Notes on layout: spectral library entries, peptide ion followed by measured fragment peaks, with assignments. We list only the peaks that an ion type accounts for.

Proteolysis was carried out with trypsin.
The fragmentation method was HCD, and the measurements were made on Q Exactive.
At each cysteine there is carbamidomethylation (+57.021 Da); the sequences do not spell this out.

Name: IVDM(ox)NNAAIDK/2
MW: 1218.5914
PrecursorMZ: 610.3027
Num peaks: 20
129.1025 100 y1-H2O
130.0866 18 y1-NH3
147.1129 26 y1
185.1650 77 a2
213.1597 19 b2
244.1292 4 y2-H2O
257.1244 4 int. NAA
262.1401 28 y2
300.1302 4 int. NNA
328.1880 7 b3
375.2243 11 y3
428.2517 6 y4-H2O
446.2613 17 y4
517.2982 9 y5
631.3404 7 y6
745.3866 11 y7
828.4201 6 y8-CH4SO
943.4473 34 y9-CH4SO
1007.4473 24 y9
1106.5214 9 y10
Chance of being right: 99%

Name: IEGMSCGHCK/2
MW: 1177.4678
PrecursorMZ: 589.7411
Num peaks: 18
129.1029 69 y1-H2O
130.0867 33 y1-NH3
147.1132 62 y1
215.1398 100 a2
243.1340 43 b2
290.1140 26 y2-NH3
300.1562 53 b3
307.1439 32 y2
442.1541 10 int. SCGH
444.2099 43 y3
501.2279 24 y4
661.2626 22 y5
748.2904 50 y6
879.3345 11 y7
918.3477 9 y8-H2O
936.3480 91 y8
1047.3890 13 y9-H2O
1065.3966 34 y9
Chance of being right: 99%

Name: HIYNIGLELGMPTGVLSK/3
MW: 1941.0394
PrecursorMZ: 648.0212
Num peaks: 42
129.1023 28 y1-H2O
130.0867 25 y1-NH3
136.0760 26 Imm-Y
143.1182 19 int. IG-CO
147.1129 30 y1
171.1130 29 int. IG
185.1650 49 int. VL-CO
199.1080 13 int. PT
201.1233 7 int. LS
213.1599 34 int. VL
215.1386 11 y4-NH3++
223.1555 24 a2
225.1234 7 int. LE-H2O
228.1353 7 int. NI
234.1455 24 y2
238.1194 8 int. PTG-H2O
243.1351 13 int. LE
251.1511 29 b2
256.1297 9 int. PTG
300.1552 7 int. GLE
347.2295 34 y3
349.6851 16 b6++
351.2131 11 y7++
355.1979 28 int. PTGV
396.2048 9 b3-H2O
414.2133 9 b3
468.2819 18 int. PTGVL
503.3172 11 y5
528.2575 37 b4
555.3138 7 int. PTGVLS
604.3681 11 y6
641.3435 15 b5
670.3678 9 a6
683.4128 8 y7-H2O
698.3623 66 b6
701.4189 100 y7
811.4470 30 b7
832.4575 12 y8
889.4785 41 y9
940.4911 51 b8
1002.5608 7 y10
1110.5919 14 b10
Chance of being right: 99%